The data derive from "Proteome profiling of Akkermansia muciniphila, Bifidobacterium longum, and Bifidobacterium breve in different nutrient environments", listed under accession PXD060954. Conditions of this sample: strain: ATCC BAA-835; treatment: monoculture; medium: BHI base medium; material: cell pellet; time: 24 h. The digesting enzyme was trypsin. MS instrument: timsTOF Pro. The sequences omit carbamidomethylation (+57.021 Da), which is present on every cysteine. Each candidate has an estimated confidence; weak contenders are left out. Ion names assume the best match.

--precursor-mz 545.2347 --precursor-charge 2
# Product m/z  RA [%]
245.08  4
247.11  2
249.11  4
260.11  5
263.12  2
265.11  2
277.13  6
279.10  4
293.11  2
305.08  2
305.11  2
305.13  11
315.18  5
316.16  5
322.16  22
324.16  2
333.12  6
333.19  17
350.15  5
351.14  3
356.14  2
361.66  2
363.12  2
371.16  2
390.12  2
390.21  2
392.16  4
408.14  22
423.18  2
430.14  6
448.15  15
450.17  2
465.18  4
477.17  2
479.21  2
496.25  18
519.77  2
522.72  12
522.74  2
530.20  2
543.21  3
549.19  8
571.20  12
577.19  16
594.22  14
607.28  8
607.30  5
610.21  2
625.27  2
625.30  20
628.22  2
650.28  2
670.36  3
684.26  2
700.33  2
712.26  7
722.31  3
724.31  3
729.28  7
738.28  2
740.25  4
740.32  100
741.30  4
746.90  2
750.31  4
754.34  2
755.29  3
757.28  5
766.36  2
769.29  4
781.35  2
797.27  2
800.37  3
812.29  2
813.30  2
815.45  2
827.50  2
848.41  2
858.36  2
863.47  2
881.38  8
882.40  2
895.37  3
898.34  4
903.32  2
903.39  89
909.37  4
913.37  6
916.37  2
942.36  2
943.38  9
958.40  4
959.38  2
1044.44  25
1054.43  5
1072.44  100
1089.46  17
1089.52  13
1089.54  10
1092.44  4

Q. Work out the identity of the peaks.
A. {"333.19": "y2", "496.25": "y3", "625.30": "y4", "740.32": "y5", "903.39": "y6", "350.15": "b2", "465.18": "b3", "594.22": "b4", "757.28": "b5", "315.18": "y2-H2O", "316.16": "y2-NH3", "607.28": "y4-H2O", "722.31": "y5-H2O", "361.66": "y5-H2O++", "322.16": "a2", "729.28": "a5", "1089.46": "parent", "408.14": "int. YDE", "571.20": "int. YDEY"}

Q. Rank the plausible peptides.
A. WYDEYWK - 99%

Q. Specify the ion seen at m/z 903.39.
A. The peak at m/z 903.39 comes from y6, that is, the last 6 residues (YDEYWK), charge 1+.